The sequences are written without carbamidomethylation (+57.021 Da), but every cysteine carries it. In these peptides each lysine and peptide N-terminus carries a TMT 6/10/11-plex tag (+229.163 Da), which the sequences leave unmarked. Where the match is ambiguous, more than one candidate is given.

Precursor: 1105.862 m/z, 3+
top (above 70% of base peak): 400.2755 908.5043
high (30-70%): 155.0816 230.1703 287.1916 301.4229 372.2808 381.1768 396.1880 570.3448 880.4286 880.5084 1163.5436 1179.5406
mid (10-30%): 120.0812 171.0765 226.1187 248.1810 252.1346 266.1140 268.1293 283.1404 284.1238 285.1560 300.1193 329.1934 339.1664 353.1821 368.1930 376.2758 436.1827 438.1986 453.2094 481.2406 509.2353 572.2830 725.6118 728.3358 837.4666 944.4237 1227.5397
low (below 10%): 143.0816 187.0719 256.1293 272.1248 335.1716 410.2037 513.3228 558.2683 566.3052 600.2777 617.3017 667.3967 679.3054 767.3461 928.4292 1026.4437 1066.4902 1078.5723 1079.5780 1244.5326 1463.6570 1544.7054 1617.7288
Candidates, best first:
1. GLP[Oxidation]GPP[Oxidation]GAP[Oxidation]GPQGFQGPP[Oxidation]GEP[Oxidation]GEP[Oxidation]GGSGPMGPR - very low, 30%
2. other - moderate, 70%
Neutral mass: 3314.564 Da
Peak annotations:
- imm(F), 120.0812
- intact tag, 230.1703
- internal P[Oxidation]GP, 268.1293
- internal GPQ, 283.1404
- b1, 287.1916
- internal P[Oxidation]GE, 300.1193
- y3, 329.1934
- internal PP[Oxidation]GA, 339.1664
- a2, 372.2808
- internal P[Oxidation]GPP[Oxidation], 381.1768
- internal P[Oxidation]GPQ, 396.1880
- b2, 400.2755
- internal P[Oxidation]GPP[Oxidation]G, 438.1986
- internal P[Oxidation]GPQG, 453.2094
- internal P[Oxidation]GPP[Oxidation]GA, 509.2353
- b3, 513.3228
- internal PQGFQ, 558.2683
- b4, 570.3448
- internal P[Oxidation]GPQGF, 600.2777
- b5, 667.3967
- b7, 837.4666
- a8, 880.5084
- b8, 908.5043
- y10, 928.4292
- b10, 1078.5723
- b10 isotope, 1079.5780
- y13, 1227.5397

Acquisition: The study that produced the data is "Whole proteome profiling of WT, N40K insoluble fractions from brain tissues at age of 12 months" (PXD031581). Source species: Mus musculus. Experimental condition: run type: fraction series; material: hippocampus; time: 12 months of age; extract: RIPA-insoluble fraction (8 M urea, 2% SDS); tmt mix: wild type and N40K transgenic; fraction: 36. The proteins underwent trypsin digestion. The peptide ions were fragmented by HCD; the mass spectrometer was Q Exactive HF.